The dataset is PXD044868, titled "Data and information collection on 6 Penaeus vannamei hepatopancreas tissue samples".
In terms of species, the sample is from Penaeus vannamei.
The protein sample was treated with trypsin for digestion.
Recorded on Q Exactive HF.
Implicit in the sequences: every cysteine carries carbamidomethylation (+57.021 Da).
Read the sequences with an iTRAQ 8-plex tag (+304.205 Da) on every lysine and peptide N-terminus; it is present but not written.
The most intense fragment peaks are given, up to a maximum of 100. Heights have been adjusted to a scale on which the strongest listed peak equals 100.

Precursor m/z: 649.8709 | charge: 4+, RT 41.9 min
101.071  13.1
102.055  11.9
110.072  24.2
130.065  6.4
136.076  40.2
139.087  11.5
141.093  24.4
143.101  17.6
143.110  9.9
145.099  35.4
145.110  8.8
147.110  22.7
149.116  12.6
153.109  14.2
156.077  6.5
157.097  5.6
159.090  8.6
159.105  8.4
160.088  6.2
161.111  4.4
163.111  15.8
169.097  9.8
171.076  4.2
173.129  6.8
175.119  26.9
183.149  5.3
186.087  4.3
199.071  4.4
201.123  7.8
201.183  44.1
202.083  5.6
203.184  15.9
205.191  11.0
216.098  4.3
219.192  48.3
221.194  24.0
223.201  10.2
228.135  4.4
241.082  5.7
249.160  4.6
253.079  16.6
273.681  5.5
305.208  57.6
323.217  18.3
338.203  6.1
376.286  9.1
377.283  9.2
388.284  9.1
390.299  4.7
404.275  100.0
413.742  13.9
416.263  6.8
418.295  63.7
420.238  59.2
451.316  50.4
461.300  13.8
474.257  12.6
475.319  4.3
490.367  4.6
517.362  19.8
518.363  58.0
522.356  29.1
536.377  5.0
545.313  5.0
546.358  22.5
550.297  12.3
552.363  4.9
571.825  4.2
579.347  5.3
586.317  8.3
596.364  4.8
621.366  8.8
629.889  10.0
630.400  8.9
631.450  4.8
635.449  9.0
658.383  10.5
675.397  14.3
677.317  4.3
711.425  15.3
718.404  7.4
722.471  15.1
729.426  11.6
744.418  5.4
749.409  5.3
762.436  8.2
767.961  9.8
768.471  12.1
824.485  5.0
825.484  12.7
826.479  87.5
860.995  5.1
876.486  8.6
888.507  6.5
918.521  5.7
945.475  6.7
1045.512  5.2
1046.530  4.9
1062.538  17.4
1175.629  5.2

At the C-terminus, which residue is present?
R, that is, arginine.

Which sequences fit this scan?
LQESNADLYKPALEQIR (99%)

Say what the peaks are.
101.071	imm(Q)
102.055	imm(E)
136.076	imm(Y)
175.119	y1+
390.299	a1+
413.742	y7++
416.263	y3+
418.295	b1+
518.363	a2+
545.313	y4+
546.358	b2+
629.889	y8++
658.383	y5+
675.397	b3+
711.425	y9++
729.426	y6+
744.418	b4-H2O+
762.436	b4+
767.961	y10++
824.485	DLYK internal
825.484	y11++
826.479	y7+
860.995	y12++
876.486	b5+
1045.512	b7-NH3+
1062.538	b7+
1175.629	b8+